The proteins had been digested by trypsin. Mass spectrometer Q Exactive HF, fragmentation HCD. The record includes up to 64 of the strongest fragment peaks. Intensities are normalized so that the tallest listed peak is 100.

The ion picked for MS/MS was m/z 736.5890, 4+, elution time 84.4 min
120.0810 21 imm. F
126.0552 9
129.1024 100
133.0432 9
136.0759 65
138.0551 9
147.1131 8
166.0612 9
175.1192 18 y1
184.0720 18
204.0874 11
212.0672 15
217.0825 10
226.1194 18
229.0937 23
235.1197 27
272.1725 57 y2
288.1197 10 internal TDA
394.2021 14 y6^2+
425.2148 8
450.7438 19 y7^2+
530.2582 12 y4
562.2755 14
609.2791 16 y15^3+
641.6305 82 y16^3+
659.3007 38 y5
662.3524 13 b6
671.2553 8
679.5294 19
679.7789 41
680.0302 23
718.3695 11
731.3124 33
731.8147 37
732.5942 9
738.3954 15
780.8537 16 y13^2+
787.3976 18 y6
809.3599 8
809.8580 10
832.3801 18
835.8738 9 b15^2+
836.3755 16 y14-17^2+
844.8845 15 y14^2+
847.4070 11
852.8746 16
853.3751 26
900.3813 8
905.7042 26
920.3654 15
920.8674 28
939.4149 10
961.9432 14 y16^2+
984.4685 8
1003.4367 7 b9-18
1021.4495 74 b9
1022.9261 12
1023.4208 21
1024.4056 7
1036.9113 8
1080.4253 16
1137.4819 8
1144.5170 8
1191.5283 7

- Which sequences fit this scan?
  KTDAFVEDDPHQSEAEEDLKEEEPR
P(correct): 0.99
Could also be: nothing close

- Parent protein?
  Calnexin (A0A8R1WHT7), residues 505 to 529.

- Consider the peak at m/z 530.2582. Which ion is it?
  At m/z 530.2582 the ion is y4, which denotes the last 4 residues (EEPR), charge 1+.

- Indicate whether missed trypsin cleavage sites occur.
  2 found, after K1 and K20.